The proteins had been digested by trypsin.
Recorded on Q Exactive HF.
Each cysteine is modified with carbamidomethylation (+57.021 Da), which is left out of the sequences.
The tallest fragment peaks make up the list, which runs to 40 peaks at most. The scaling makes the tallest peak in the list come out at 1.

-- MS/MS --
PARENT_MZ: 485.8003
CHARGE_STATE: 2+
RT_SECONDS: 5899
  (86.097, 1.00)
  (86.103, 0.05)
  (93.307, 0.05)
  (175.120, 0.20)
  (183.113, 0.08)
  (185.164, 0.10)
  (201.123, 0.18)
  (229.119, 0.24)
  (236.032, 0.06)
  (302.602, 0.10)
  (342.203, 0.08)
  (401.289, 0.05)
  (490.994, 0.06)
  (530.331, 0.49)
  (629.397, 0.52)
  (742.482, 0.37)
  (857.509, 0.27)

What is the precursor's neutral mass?
969.586 Da. Working: subtract the proton mass 1.00728 from the m/z, then multiply by 2.

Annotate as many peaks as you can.
mz,ion
175.120,y1
401.289,y3
530.331,y4
629.397,y5
742.482,y6
857.509,y7
229.119,b2
342.203,b3
201.123,a2
86.097,imm. L/I

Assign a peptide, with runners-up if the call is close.
LDIVEILR
P(correct): 99%
Could also be: n/a

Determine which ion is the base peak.
The signal at m/z 86.097 is annotated imm. L/I: the immonium ion of leucine or isoleucine.

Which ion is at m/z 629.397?
mz=629.397; ion=y5; description=the last 5 residues (VEILR), charge 1+